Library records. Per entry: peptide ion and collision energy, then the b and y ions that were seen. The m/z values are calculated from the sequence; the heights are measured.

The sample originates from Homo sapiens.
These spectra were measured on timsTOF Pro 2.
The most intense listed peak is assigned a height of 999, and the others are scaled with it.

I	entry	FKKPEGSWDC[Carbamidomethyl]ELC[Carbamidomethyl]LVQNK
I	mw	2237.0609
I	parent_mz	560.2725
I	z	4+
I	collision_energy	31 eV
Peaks
[261.156, 454] [y2+]
[389.214, 302] [y3+]
[404.266, 212] [b3+]
[480.751, 314] [b8++]
[488.283, 553] [y4+]
[502.266, 302] [y8++]
[538.264, 528] [b9++]
[601.367, 490] [y5+]
[618.279, 410] [b10++]
[630.361, 191] [b5+]
[682.801, 608] [b11++]
[687.382, 200] [b6+]
[739.343, 386] [b12++]
[761.397, 999] [y6+]
[774.414, 396] [b7+]
[819.358, 386] [b13++]
[869.382, 244] [y14++]
[874.482, 304] [y7+]
[1075.521, 215] [b9+]
[1235.551, 270] [b10+]
[1364.594, 169] [b11+]

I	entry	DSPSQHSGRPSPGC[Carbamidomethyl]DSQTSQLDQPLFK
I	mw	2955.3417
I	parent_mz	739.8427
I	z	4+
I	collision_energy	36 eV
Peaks
[294.181, 460] [y2+]
[300.119, 451] [b3+]
[370.154, 924] [b7++]
[504.318, 639] [y4+]
[515.210, 343] [b5+]
[538.293, 928] [y9++]
[568.758, 648] [b11++]
[588.817, 702] [y10++]
[632.377, 464] [y5+]
[645.795, 736] [b13++]
[652.269, 744] [b6+]
[725.810, 456] [b14++]
[739.301, 326] [b7+]
[747.404, 999] [y6+]
[783.323, 778] [b15++]
[826.840, 477] [b16++]
[860.488, 410] [y7+]
[862.401, 343] [y15++]
[890.869, 732] [b17++]
[941.393, 598] [b18++]
[952.423, 351] [b9+]
[954.444, 405] [y17++]
[984.909, 535] [b19++]
[988.546, 648] [y8+]
[1048.938, 464] [b20++]
[1049.476, 715] [b10+]
[1075.578, 510] [y9+]
[1176.626, 360] [y10+]

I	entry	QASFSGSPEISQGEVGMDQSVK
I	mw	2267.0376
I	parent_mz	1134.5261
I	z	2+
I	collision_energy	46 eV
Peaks
[576.299, 565] [y5+]
[578.257, 861] [b6+]
[665.289, 697] [b7+]
[764.361, 999] [y7+]
[891.384, 953] [b9+]
[1004.468, 421] [b10+]
[1049.493, 605] [y10+]
[1177.552, 579] [y11+]

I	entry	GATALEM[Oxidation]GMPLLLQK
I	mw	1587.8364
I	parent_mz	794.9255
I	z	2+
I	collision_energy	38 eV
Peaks
[230.114, 247] [b3+]
[275.171, 130] [y2+]
[301.151, 178] [b4+]
[388.255, 213] [y3+]
[414.235, 389] [b5+]
[501.340, 111] [y4+]
[543.277, 206] [b6+]
[690.313, 126] [b7+]
[711.476, 999] [y6+]
[747.334, 106] [b8+]
[842.517, 264] [y7+]
[878.375, 215] [b9+]
[899.538, 101] [y8+]
[1046.574, 133] [y9+]
[1088.511, 193] [b11+]
[1175.616, 29] [y10+]
[1201.596, 96] [b12+]
[1288.700, 128] [y11+]
[1314.680, 48] [b13+]
[1359.737, 214] [y12+]

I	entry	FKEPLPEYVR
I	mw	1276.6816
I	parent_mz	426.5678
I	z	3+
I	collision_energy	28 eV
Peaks
[274.187, 191] [y2+]
[276.171, 153] [b2+]
[332.177, 201] [y5++]
[405.213, 344] [b3+]
[437.245, 242] [y7++]
[437.251, 383] [y3+]
[502.266, 400] [b4+]
[566.293, 896] [y4+]
[615.350, 226] [b5+]
[663.346, 999] [y5+]
[873.483, 52] [y7+]

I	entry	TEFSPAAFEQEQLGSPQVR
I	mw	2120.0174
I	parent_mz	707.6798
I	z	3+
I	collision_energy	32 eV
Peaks
[231.098, 617] [b2+]
[378.166, 351] [b3+]
[465.198, 324] [b4+]
[499.299, 727] [y4+]
[562.251, 334] [b5+]
[571.302, 679] [y10++]
[586.331, 503] [y5+]
[633.288, 327] [b6+]
[635.823, 520] [y11++]
[643.352, 999] [y6+]
[704.325, 210] [b7+]
[709.357, 568] [y12++]
[756.436, 641] [y7+]
[828.921, 482] [y15++]
[851.393, 472] [b8+]
[872.437, 479] [y16++]
[884.495, 438] [y8+]
[945.971, 520] [y17++]
[980.436, 438] [b9+]
[1013.537, 324] [y9+]
[1108.495, 103] [b10+]
[1237.537, 279] [b11+]
[1365.596, 338] [b12+]

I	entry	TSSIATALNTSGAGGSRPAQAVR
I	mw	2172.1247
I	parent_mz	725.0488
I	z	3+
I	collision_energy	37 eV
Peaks
[276.119, 692] [b3+]
[561.288, 999] [b6+]
[563.807, 900] [y12++]
[607.323, 599] [y13++]
[714.869, 569] [y15++]
[771.411, 796] [y16++]
[806.929, 944] [y17++]
[857.453, 643] [y18++]
[859.452, 455] [b9+]
[892.972, 663] [y19++]
[949.514, 761] [y20++]
[993.030, 400] [y21++]
[1126.608, 633] [y12+]

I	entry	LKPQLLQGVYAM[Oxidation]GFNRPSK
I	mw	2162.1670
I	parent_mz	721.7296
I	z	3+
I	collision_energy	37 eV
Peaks
[331.198, 143] [y3+]
[467.298, 583] [b4+]
[487.299, 537] [y4+]
[580.382, 416] [b5+]
[593.787, 709] [y10++]
[601.342, 798] [y5+]
[671.832, 651] [y12++]
[693.466, 390] [b6+]
[708.389, 365] [b13++]
[748.410, 97] [y6+]
[805.432, 344] [y7+]
[848.946, 491] [y15++]
[878.546, 306] [b8+]
[912.975, 453] [y16++]
[961.501, 999] [y17++]
[977.614, 483] [b9+]
[1023.504, 403] [y9+]
[1025.549, 512] [y18++]
[1140.678, 306] [b10+]
[1186.567, 399] [y10+]
[1342.657, 407] [y12+]

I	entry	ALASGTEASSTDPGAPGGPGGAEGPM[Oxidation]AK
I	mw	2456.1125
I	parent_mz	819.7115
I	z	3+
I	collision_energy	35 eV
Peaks
[343.198, 185] [b4+]
[400.219, 272] [b5+]
[462.238, 313] [y4+]
[465.721, 254] [y10++]
[494.232, 123] [y11++]
[519.260, 279] [y5+]
[571.269, 999] [y13++]
[606.788, 183] [y14++]
[630.309, 229] [b7+]
[648.302, 174] [y6+]
[683.825, 324] [y16++]
[701.346, 151] [b8+]
[719.339, 218] [y7+]
[741.338, 272] [y17++]
[776.361, 136] [y8+]
[788.378, 167] [b9+]
[833.382, 185] [y9+]
[835.378, 61] [y19++]
[875.411, 146] [b10+]
[878.894, 88] [y20++]
[930.435, 141] [y10+]
[976.458, 120] [b11+]
[987.456, 201] [y11+]
[1044.478, 177] [y12+]
[1091.485, 175] [b12+]
[1137.003, 349] [y26++]
[1141.531, 210] [y13+]
[1245.559, 84] [b14+]
[1316.596, 144] [b15+]
[1366.642, 111] [y16+]
[1527.692, 51] [b18+]

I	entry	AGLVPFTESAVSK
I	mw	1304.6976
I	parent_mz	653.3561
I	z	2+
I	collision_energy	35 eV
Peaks
[242.150, 790] [b3+]
[341.218, 769] [b4+]
[491.282, 367] [y5+]
[620.325, 395] [y6+]
[721.373, 362] [y7+]
[868.441, 999] [y8+]
[965.494, 862] [y9+]
[1064.562, 294] [y10+]

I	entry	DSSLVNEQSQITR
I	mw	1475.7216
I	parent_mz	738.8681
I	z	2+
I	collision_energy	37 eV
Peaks
[290.098, 864] [b3+]
[389.251, 380] [y3+]
[403.182, 554] [b4+]
[502.251, 785] [b5+]
[517.309, 759] [y4+]
[604.341, 414] [y5+]
[616.294, 999] [b6+]
[732.400, 890] [y6+]
[861.442, 572] [y7+]
[975.485, 929] [y8+]
[1074.554, 480] [y9+]

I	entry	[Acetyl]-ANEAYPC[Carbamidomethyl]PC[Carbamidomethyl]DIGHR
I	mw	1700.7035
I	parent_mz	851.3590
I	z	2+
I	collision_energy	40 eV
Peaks
[357.140, 999] [b3+]
[369.199, 628] [y3+]
[428.178, 947] [b4+]
[482.283, 727] [y4+]
[591.241, 429] [b5+]
[854.394, 502] [y7+]
[1111.477, 649] [y9+]
[1274.541, 319] [y10+]

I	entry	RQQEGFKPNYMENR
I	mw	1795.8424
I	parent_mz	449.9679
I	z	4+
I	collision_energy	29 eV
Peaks
[285.167, 526] [b2+]
[289.162, 720] [y2+]
[413.226, 431] [b3+]
[418.204, 999] [y3+]
[486.257, 648] [b8++]
[526.253, 858] [y8++]
[542.268, 286] [b4+]
[543.278, 583] [b9++]
[549.245, 778] [y4+]
[599.290, 534] [b5+]
[712.308, 637] [y5+]
[746.358, 290] [b6+]
[826.351, 522] [y6+]
[874.453, 560] [b7+]
[923.404, 378] [y7+]
[971.506, 400] [b8+]
[1051.499, 381] [y8+]